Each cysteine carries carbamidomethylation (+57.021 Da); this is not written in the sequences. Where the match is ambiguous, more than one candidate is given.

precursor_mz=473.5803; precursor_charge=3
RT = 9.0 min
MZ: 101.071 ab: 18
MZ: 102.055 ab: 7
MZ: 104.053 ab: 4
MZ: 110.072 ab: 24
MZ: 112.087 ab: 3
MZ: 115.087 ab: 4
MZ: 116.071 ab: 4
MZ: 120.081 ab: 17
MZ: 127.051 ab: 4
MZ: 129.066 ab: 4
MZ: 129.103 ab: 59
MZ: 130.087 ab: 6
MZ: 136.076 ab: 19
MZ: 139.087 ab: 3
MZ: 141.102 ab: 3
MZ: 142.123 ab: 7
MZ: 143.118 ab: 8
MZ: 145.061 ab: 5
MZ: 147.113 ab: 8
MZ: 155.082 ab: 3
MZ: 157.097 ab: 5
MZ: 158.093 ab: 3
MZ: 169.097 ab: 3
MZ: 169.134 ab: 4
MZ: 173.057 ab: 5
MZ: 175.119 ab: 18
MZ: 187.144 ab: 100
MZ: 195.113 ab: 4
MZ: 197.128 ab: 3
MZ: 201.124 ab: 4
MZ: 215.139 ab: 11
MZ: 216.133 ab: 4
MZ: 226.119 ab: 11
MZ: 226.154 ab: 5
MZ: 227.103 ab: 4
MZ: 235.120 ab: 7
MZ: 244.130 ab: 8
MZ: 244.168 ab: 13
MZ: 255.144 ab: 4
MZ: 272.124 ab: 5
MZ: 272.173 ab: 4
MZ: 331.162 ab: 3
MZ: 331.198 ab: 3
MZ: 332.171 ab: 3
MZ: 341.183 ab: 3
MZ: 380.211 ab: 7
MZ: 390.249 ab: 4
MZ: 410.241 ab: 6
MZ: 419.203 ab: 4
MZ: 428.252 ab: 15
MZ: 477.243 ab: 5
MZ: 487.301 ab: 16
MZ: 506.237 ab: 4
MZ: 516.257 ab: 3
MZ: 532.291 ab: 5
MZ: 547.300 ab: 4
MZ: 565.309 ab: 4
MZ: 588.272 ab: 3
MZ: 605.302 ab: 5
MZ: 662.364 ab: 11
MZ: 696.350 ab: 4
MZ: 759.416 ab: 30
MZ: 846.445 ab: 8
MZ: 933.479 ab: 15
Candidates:
#1 TLN(+0.98)GVSSPPHPSPK (0.99)
Modified residues: deamidation on N3; Elemental formula: C62H99N17O21; Theoretical neutral mass: 1417.7201 Da; Intensity explained: 66%; Cleavages seen: 10 of 13; Observed mass: 1417.719 Da; Stretches of unproven order: T1-L2, N3-V5
Fragment matches: 147.113 y1+ | 244.168 y2+ | 331.198 y3+ | 428.252 y4+ | 565.309 y5+ | 662.364 y6+ | 759.416 y7+ | 380.211 y7++ | 846.445 y8+ | 933.479 y9+ | 215.139 b2+ | 129.103 y1-H2O+ | 130.087 y1-NH3+ | 226.154 y2-H2O+ | 157.097 y3-H2O++ | 410.241 y4-H2O+ | 547.300 y5-H2O+ | 197.128 b2-H2O+ | 187.144 a2+ | 145.061 internal-N(+0.98)G-CO | 173.057 internal-N(+0.98)G | 195.113 internal-PP | 226.119 internal-GVS-H2O | 235.120 internal-PH | 244.130 internal-GVS | 272.124 internal-N(+0.98)GV | 331.162 internal-GVSS | 332.171 internal-PPH | 419.203 internal-SPPH | 516.257 internal-PPHPS | 110.072 imm(H)

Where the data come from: Source organism: Homo sapiens. Conditions of this sample: strain: primary human umbilical vein endothelial cells (HUVEC); material: cells; extract: nuclear protein fraction; treatment: untreated control; method: Q Exactive, data-dependent label-free. Digestion of the proteins employed trypsin. Fragmented by HCD.